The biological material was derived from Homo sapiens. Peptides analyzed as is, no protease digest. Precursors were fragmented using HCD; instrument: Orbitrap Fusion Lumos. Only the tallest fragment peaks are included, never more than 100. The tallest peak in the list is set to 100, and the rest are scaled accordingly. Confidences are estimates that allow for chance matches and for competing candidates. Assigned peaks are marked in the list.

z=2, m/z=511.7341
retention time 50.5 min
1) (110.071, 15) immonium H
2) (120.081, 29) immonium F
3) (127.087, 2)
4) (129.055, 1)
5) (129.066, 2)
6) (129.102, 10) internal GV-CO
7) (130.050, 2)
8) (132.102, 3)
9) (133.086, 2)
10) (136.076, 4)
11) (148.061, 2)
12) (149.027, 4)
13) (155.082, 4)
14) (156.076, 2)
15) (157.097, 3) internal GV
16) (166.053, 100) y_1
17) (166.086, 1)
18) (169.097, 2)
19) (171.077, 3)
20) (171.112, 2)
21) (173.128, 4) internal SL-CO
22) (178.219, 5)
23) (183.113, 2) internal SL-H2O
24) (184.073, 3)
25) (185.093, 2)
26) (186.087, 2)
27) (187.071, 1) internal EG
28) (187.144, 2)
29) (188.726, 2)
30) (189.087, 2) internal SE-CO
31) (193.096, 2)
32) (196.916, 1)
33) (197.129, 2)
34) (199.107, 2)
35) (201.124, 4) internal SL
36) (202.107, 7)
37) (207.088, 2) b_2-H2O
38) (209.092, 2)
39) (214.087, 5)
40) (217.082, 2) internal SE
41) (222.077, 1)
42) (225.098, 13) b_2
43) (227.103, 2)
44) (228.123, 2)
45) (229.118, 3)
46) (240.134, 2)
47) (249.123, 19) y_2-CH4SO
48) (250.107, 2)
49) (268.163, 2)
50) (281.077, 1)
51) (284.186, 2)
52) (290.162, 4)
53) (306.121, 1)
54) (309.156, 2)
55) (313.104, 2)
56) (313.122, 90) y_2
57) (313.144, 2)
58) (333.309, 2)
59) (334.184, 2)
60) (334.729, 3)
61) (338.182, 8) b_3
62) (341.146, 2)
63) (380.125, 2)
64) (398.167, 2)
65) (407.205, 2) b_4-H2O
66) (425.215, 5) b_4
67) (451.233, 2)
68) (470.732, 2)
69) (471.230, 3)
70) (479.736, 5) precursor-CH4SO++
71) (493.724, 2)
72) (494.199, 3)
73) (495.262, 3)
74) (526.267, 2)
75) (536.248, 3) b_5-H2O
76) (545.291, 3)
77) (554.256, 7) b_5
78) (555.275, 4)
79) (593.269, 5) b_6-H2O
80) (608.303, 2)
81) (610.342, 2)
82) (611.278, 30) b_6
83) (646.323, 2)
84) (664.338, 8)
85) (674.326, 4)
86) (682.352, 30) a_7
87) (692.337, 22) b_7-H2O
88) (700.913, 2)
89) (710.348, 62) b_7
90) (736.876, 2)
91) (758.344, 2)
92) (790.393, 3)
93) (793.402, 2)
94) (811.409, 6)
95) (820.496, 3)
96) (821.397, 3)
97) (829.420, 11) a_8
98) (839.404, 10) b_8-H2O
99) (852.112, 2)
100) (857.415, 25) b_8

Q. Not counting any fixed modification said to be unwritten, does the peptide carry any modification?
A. Yes, it has oxidation on M9.

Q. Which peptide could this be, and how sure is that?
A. HSLSEGVFM(+15.99)
Probability: 99%
Other contenders: none in contention

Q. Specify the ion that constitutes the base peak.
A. mz=166.053; ion=y_1; description=the last residue (M), charge 1+

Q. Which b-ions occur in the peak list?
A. b2, b3, b4, b5, b6, b7 and b8.

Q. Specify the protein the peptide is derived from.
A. S-adenosylmethionine synthase isoform type-1 (MAT1A, Q00266), residues 11 to 19.

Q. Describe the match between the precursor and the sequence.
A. -0.2 ppm, based on a calculated m/z of 511.7342.